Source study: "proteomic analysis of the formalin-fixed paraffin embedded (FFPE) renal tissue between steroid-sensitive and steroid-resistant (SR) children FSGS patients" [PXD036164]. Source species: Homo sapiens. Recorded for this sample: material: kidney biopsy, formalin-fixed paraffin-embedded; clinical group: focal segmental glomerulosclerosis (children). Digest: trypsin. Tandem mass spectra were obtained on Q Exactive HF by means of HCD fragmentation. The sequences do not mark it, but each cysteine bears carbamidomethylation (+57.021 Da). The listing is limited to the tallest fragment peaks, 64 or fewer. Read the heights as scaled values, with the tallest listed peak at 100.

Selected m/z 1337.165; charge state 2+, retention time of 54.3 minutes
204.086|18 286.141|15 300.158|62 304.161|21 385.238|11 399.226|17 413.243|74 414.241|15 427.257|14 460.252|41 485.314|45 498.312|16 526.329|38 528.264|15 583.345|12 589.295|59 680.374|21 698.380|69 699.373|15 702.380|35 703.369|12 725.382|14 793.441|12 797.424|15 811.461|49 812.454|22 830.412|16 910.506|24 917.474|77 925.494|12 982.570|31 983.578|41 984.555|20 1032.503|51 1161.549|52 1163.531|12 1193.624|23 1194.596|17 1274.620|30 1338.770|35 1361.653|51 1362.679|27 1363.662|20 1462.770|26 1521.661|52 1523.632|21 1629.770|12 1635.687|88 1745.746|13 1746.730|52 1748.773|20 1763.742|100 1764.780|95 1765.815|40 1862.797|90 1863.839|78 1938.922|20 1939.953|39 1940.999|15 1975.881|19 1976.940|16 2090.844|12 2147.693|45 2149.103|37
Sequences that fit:
#1 AVELLGDIVQNCSLEDSQIEK(+27.99)ER	90%
Chemical formula: C111H185N31O43S; Share of listed intensity explained: 42%; Source protein: Cytochrome b-c1 complex subunit 1, mitochondrial (UQCRC1, P31930); Protein positions: 143-165; Measured neutral mass: 2672.315 Da; Stretches of unproven order: A1-E3, V9-N11, S17-Q18, E22-R23
Interpreted peaks: internal EK(+27.99) 286.14 | b3+ 300.16 | y2+ 304.16 | internal IEK(+27.99) 399.23 | b4+ 413.24 | y3+ 460.25 | b5+ 526.33 | b6+ 583.35 | y4+ 589.30 | b7-H2O+ 680.37 | b7+ 698.38 | y5+ 702.38 | b8-H2O+ 793.44 | b8+ 811.46 | y7+ 917.47 | y8+ 1032.50 | y9+ 1161.55 | y10+ 1274.62 | y11+ 1361.65 | y12+ 1521.66 | y14-H2O+ 1745.75 | y14-NH3+ 1746.73